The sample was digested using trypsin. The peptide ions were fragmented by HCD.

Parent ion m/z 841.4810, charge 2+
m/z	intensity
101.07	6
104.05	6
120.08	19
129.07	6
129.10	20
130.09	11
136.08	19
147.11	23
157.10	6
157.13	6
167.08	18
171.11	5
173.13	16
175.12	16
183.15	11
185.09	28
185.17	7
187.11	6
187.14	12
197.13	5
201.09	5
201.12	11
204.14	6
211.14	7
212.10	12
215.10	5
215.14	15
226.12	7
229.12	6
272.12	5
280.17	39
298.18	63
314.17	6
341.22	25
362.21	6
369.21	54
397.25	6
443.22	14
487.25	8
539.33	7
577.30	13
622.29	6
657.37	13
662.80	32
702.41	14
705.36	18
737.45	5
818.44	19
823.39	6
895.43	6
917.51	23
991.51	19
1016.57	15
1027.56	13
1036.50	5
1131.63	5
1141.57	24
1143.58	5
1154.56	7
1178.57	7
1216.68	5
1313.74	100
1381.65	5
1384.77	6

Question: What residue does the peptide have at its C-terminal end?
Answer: Lysine, written K.

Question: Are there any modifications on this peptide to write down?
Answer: No.

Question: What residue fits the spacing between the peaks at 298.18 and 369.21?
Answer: Taking the difference yields 71.03, in agreement with alanine (A), residue mass 71.04.

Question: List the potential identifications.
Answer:
  PSLAPSLVVLQGSAGTGK (almost certain, 99%)

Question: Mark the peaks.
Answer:
| m/z | ion |
|---|---|
| 101.07 | immonium Q |
| 129.07 | int(AG) |
| 129.10 | y(1)-18 |
| 130.09 | y(1)-17 |
| 147.11 | y(1) |
| 157.10 | a(2) |
| 167.08 | b(2)-18 |
| 173.13 | int(SL-28) |
| 185.09 | b(2) |
| 187.11 | y(2)-17 |
| 201.12 | int(SL) |
| 204.14 | y(2) |
| 280.17 | b(3)-18 |
| 298.18 | b(3) |
| 341.22 | a(4) |
| 362.21 | y(4) |
| 369.21 | b(4) |
| 577.30 | y(7) |
| 657.37 | y(14)^2 |
| 705.36 | y(8) |
| 818.44 | y(9) |
| 917.51 | y(10) |
| 1016.57 | y(11) |
| 1216.68 | y(13) |
| 1313.74 | y(14) |
| 1384.77 | y(15) |

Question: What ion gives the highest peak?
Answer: m/z 1313.74 = y(14); the last 14 residues (PSLVVLQGSAGTGK), charge 1+.

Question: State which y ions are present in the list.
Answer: y1, y2, y4, y7, y8, y9, y10, y11, y13, y14 and y15.